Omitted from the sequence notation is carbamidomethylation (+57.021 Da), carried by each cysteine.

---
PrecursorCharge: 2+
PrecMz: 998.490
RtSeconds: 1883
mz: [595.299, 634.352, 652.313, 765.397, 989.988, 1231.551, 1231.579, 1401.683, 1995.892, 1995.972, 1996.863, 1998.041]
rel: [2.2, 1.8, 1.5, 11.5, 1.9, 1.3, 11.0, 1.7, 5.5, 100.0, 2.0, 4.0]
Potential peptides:
#1 MKTYAGIPEENATLENSK (weak, 60%)
Precursor neutral mass: 1994.965 Da
Peak annotations:
- 1995.97: p
- 765.40: b7
- 1231.58: y11
- 595.30: b5
- 989.99: p-NH3(2+)
- 1401.68: y13
- 652.31: b6

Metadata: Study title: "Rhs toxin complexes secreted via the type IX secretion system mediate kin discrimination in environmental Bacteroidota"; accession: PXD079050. The sample was taken from Chryseobacterium nematophagum. Experimental condition: material: culture supernatant (secreted proteins); time: overnight culture; extract: TCA precipitation. Protease used: trypsin. Recorded on timsTOF HT.